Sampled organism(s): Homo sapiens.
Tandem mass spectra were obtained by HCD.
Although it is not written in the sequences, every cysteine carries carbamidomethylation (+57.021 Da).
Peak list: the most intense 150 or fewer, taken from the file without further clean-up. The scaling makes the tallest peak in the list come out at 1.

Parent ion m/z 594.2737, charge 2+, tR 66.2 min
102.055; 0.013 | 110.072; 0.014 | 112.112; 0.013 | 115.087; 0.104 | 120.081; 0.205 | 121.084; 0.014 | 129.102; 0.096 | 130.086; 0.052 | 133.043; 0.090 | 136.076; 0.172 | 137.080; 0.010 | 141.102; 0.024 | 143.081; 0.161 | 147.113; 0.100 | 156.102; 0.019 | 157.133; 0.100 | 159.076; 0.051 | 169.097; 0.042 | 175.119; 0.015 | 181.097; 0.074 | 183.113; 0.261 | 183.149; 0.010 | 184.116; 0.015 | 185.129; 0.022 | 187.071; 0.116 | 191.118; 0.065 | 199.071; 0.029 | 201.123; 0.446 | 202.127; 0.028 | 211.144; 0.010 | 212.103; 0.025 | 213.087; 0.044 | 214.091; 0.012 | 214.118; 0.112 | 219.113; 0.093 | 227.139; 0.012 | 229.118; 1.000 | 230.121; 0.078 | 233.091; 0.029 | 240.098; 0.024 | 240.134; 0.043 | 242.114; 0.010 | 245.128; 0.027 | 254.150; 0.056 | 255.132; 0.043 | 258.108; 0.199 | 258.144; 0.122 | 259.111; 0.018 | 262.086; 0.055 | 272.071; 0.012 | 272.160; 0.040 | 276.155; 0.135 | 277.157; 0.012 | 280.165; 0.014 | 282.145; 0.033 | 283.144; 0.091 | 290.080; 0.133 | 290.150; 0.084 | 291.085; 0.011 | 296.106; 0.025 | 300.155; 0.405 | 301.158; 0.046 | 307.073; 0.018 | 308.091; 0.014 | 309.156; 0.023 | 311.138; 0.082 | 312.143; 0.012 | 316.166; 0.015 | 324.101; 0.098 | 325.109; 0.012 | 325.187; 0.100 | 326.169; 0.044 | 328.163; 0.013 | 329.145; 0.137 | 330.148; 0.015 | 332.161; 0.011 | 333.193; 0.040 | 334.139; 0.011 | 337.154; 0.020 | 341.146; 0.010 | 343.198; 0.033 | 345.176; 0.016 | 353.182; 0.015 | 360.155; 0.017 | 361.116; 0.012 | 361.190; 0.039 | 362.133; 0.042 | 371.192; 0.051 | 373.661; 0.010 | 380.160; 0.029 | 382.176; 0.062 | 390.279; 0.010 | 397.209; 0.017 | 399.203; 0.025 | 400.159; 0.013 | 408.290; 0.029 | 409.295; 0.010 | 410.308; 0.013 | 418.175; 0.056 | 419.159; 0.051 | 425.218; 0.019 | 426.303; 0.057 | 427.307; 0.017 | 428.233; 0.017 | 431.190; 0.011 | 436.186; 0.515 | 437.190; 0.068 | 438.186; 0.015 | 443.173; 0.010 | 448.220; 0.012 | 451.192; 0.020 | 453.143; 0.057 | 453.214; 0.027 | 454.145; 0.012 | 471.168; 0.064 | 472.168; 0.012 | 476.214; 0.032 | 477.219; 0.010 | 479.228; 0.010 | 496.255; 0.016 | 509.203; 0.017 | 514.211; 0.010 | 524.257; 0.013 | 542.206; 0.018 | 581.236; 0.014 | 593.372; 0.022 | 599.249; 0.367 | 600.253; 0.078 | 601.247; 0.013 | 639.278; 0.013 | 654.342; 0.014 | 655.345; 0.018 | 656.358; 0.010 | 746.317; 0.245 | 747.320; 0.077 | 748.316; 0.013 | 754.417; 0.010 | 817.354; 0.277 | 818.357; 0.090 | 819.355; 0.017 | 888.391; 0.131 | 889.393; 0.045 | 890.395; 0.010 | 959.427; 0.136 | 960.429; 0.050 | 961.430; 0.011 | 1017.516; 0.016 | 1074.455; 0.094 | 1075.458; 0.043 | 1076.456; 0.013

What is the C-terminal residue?
Residue: lysine (K).

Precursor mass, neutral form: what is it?
1186.533 Da = 2 × (m/z − 1.00728).

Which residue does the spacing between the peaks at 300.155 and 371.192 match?
The two peaks differ by 71.037; this matches alanine (A), residue mass 71.037.

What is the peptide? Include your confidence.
{"LDAAAFYCEK": "secure"}

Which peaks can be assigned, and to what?
imm. E: 102.06
int. AA-CO: 115.09
imm. F: 120.08
imm. F iso1: 121.08
y1-H2O: 129.10
y1-NH3: 130.09
imm. C(cam): 133.04
imm. Y: 136.08
imm. Y iso1: 137.08
int. AA: 143.08
y1: 147.11
int. DA-CO: 159.08
int. DA: 187.07
int. AF-CO: 191.12
a2: 201.12
a2 iso1: 202.13
int. AAA: 214.12
int. AF: 219.11
b2: 229.12
b2 iso1: 230.12
int. DAA: 258.11
y2-H2O: 258.14
int. DAA iso1: 259.11
int. CE-CO: 262.09
int. CE-H2O: 272.07
a3: 272.16
y2: 276.16
y2 iso1: 277.16
b3-H2O: 282.15
int. FY-CO: 283.14
int. CE: 290.08
int. AAF: 290.15
int. CE iso1: 291.09
int. YC-CO: 296.11
b3: 300.16
b3 iso1: 301.16
int. FY: 311.14
int. FY iso1: 312.14
int. YC: 324.10
int. DAAA: 329.15
int. DAAA iso1: 330.15
a4: 343.20
b4-H2O: 353.18
b4: 371.19
y5++: 373.66
int. AFY: 382.18
y3-H2O: 418.18
y3-NH3: 419.16
y3: 436.19
y3 iso1: 437.19
int. YCE: 453.14
int. AAFY: 453.21
int. YCE iso1: 454.15
int. FYC: 471.17
int. FYC iso1: 472.17
int. AFYC: 542.21
y4-H2O: 581.24
y4: 599.25
y4 iso1: 600.25
y5: 746.32
y5 iso1: 747.32
y5 iso2: 748.32
y6: 817.35
y6 iso1: 818.36
y6 iso2: 819.36
y7: 888.39
y7 iso1: 889.39
y7 iso2: 890.40
y8: 959.43
y8 iso1: 960.43
y8 iso2: 961.43
y9: 1074.46
y9 iso1: 1075.46
y9 iso2: 1076.46

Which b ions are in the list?
b2, b3 and b4.

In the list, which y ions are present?
y1, y2, y3, y4, y5, y6, y7, y8 and y9.

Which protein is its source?
Formimidoyltransferase-cyclodeaminase (FTCD, O95954), residues 279 to 288.